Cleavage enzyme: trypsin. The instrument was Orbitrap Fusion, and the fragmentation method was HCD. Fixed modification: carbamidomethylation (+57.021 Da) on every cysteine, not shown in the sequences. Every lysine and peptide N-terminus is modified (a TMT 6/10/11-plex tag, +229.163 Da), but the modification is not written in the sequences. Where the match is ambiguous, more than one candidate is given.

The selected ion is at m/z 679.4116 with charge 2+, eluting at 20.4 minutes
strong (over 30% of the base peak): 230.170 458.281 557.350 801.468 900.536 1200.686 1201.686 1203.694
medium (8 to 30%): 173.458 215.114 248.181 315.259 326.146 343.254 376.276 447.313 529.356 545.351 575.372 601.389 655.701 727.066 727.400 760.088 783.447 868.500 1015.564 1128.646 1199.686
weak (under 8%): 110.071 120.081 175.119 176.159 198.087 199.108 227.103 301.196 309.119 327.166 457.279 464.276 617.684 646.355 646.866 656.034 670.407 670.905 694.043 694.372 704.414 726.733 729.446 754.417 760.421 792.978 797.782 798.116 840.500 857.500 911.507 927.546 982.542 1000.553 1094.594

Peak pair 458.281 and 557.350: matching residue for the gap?
They sit 99.069 apart, and that matches valine (V) (residue mass 99.068).

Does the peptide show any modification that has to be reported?
Nope.

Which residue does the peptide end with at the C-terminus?
That is lysine (K).

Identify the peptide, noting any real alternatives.
LDVPEQAK (near certain)

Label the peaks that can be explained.
801.468 y5; 458.281 b2; 230.170 intact tag; 557.350 b3; 900.536 y6; 376.276 y1; 1015.564 y7; 343.254 b1; 575.372 y3; 447.313 y2; 783.447 b5; 315.259 a1; 529.356 a3; 911.507 b6; 982.542 b7; 670.905 precursor-H2O 2+ isotope; 704.414 y4; 670.407 precursor-H2O 2+; 227.103 int(PE); 199.108 int(PE-CO)

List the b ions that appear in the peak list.
b1, b2, b3, b5, b6 and b7.

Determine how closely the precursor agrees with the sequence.
A theoretical m/z of 679.4082 puts the error at +5.0 ppm.

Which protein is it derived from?
Dynein axonemal heavy chain 8 (DNAH8, Q96JB1), residues 620 to 627.

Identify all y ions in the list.
y1, y2, y3, y4, y5, y6 and y7.